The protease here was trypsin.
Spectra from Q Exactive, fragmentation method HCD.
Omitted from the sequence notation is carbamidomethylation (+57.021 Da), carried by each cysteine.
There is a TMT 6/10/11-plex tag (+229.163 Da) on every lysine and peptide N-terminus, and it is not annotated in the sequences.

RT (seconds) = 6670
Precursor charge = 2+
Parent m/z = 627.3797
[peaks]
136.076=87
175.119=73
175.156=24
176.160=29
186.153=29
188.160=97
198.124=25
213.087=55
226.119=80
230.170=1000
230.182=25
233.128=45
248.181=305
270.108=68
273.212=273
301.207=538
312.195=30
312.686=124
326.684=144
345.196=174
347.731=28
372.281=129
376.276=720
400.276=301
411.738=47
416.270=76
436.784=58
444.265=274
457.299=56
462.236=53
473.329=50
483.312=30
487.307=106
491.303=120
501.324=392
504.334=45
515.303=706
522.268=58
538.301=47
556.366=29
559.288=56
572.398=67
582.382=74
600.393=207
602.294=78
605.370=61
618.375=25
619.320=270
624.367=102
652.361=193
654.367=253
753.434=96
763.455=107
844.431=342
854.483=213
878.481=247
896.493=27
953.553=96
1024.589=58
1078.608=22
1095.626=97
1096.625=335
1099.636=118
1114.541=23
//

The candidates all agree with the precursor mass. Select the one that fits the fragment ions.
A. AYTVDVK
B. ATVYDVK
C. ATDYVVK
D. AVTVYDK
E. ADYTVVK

D, which is AVTVYDK.

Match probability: 99%
Assignments: 376.276 (y1), 491.303 (y2), 654.367 (y3), 753.434 (y4), 854.483 (y5), 953.553 (y6), 301.207 (b1), 400.276 (b2), 501.324 (b3), 600.393 (b4), 763.455 (b5), 878.481 (b6), 483.312 (b3-H2O), 582.382 (b4-H2O), 273.212 (a1), 372.281 (a2), 473.329 (a3), 572.398 (a4), 618.375 (prec-H2O++), 136.076 (imm. Y), 230.170 (cleaved tag)